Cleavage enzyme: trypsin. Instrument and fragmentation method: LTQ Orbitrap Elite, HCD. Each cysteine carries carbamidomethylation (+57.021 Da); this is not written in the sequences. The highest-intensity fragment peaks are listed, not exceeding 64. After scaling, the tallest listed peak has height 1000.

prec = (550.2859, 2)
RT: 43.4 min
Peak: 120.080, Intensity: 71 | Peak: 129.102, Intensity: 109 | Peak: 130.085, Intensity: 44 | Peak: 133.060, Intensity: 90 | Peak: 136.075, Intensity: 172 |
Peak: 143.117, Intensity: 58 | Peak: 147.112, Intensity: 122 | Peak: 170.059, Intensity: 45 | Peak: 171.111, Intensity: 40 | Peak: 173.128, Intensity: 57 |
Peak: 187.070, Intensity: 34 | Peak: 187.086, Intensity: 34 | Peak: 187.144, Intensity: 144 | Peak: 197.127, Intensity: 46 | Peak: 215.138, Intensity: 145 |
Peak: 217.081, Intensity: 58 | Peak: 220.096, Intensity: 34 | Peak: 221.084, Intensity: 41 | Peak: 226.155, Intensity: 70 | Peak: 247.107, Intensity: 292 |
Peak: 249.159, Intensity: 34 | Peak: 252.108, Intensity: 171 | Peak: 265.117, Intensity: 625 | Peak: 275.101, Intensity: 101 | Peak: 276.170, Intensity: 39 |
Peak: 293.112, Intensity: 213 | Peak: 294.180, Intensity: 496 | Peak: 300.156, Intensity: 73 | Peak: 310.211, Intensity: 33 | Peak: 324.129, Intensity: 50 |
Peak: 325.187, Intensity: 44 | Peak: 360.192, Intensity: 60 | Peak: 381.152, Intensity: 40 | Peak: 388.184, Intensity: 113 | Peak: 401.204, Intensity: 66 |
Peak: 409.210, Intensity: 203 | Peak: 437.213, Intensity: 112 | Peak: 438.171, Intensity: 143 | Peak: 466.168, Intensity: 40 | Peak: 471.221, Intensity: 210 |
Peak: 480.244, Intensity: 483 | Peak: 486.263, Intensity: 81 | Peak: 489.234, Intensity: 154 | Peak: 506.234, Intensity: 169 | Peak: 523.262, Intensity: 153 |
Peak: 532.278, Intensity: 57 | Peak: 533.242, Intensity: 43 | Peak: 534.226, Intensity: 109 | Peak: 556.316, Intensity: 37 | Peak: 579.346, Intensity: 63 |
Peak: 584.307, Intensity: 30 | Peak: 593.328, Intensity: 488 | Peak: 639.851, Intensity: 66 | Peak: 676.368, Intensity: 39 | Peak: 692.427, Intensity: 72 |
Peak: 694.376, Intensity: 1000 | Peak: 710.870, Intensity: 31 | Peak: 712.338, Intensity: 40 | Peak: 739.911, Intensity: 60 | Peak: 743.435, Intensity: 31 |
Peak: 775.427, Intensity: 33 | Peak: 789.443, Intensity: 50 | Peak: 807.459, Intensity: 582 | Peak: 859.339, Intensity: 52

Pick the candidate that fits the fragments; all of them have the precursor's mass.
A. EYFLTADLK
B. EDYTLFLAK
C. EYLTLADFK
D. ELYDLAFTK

Chosen: C (EYLTLADFK). Tally of matched b and y ions: 3 for A, 2 for B, 8 for C and 3 for D.

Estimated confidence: 99%
Matched peaks: 120.080 immonium F; 129.102 y1-H2O; 130.085 y1-NH3; 136.075 immonium Y; 147.112 y1; 187.070 int(AD); 187.144 int(LT-CO); 197.127 int(LT-H2O); 215.138 int(LT); 265.117 a2; 275.101 b2-H2O; 276.170 y2-H2O; 293.112 b2; 294.180 y2; 300.156 int(LAD); 388.184 b3-H2O; 401.204 int(TLAD); 409.210 y3; 480.244 y4; 489.234 b4-H2O; 593.328 y5; 676.368 y6-H2O; 694.376 y6; 789.443 y7-H2O; 807.459 y7